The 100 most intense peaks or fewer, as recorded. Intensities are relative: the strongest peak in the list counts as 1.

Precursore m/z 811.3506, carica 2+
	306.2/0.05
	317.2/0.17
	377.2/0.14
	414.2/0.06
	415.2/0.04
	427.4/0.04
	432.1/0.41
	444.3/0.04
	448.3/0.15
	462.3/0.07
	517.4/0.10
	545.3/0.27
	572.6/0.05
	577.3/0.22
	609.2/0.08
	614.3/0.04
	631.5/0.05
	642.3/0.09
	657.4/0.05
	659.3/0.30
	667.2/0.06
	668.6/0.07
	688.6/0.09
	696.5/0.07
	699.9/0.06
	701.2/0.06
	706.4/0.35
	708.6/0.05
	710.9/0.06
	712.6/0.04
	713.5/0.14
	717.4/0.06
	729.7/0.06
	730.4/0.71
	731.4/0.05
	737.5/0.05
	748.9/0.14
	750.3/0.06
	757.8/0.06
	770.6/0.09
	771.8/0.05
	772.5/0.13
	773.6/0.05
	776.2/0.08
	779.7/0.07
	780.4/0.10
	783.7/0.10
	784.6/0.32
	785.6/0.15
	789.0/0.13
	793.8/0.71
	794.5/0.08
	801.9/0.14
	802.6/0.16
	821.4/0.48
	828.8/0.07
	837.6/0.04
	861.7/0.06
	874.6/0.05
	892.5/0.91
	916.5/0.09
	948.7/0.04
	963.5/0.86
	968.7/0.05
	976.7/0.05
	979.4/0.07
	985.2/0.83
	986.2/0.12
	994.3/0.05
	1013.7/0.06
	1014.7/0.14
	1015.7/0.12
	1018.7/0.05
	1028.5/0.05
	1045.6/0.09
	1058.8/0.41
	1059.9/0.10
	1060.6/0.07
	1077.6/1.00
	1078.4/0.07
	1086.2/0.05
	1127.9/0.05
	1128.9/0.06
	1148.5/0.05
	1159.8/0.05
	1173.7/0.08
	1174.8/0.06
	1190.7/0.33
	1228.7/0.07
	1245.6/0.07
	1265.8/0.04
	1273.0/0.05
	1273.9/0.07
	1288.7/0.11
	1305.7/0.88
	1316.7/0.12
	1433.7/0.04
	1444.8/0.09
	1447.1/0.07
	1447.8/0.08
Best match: (+57.02)-MQDLNAADEEAAMR, fairly confident
Modified residues: carbamidomethylation on the N-terminus
Molecular formula: C63H104N20O26S2
Precursor error: -0.3 ppm
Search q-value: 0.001
Protein match: Large ribosomal subunit protein uL11 (rplK, P0A0F1)
Location: 113-126
Labelled peaks:
y(10): 1077.6
y(8): 892.5
y(12): 1305.7
y(9): 963.5
b(6): 730.4
y(7): 821.4
b(3): 432.1
y(6): 706.4
y(11): 1190.7
b(5): 659.3
b(4): 545.3
y(5): 577.3
b(2): 317.2
parent-H2O++: 802.6
y(4): 448.3
y(3): 377.2
b(6)-NH3: 713.5
b(12): 1316.7
y(12)-NH3 or a(12): 1288.7
a(4): 517.4
b(8): 916.5
b(5)-NH3: 642.3
b(9): 1045.6
b(13): 1447.8
y(10) isotope: 1078.4
b(11): 1245.6
b(3)-H2O: 414.2
y(13)++: 717.4
b(6) isotope: 731.4
y(2): 306.2
b(9)-NH3: 1028.5
y(13): 1433.7

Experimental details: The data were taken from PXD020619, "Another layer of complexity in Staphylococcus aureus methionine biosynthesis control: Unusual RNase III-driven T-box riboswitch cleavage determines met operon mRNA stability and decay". Sample from Staphylococcus aureus subsp. aureus str. Newman. Digested with trypsin. Peptides were fragmented with CID. Fragment masses are of low resolution, good to about 0.5 m/z.